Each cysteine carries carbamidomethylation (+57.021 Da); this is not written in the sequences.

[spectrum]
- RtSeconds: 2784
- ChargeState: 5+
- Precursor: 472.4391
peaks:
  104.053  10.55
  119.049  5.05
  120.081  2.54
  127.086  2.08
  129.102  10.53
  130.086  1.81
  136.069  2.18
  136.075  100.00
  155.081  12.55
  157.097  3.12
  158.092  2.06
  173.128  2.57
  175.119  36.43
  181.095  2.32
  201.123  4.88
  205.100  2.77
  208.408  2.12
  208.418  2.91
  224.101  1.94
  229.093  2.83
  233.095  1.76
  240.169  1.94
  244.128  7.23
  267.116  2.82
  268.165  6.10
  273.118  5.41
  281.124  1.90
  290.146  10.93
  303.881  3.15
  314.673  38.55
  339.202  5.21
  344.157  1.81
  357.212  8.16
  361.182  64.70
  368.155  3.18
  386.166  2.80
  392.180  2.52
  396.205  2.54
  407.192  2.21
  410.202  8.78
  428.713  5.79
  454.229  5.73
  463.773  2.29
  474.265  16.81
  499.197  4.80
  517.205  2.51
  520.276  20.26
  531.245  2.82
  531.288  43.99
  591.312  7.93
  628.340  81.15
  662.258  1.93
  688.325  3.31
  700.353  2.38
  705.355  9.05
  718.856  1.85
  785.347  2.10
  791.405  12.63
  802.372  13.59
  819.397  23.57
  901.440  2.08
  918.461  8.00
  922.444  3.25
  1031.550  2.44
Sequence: KDLYANNVLSGGTTMYPGIADR at M+2, 99%
Modified residues: none; Chemical formula: C102H162N28O34S; Intensity explained: 89%; Observed mass: 2357.159 Da (M+2 peak)
Labelled peaks: immonium M 104.053, internal PG-CO 127.086, immonium Y 136.075, internal PG 155.081, y1-NH3 158.092, internal LS-CO 173.128, y1 175.119, y3^2 181.095, internal LS 201.123, internal TM-CO 205.100, internal NN 229.093, internal TM 233.095, b2 244.128, internal PGI 268.165, y2-NH3 273.118, y2 290.146, y6^2 314.673, b3-H2O 339.202, y3-NH3 344.157, b3 357.212, y3 361.182, internal DLY 392.180, y7^2 396.205, b7^2 410.202, internal PGIAD 454.229, y4 474.265, b4 520.276, y5 531.288, b5 591.312, y6 628.340, b6-NH3 688.325, b6 705.355, y7 791.405, b7-NH3 802.372, b7 819.397, b8-NH3 901.440, b8 918.461, y8 922.444, b9 1031.550

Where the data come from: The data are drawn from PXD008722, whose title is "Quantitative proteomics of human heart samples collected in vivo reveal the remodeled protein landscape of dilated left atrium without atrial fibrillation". Derived from Homo sapiens. Conditions of this sample: material: right atrium biopsy; clinical group: mitral valve regurgitation; fraction: 1. Enzyme: trypsin. Measured on Q Exactive (HCD).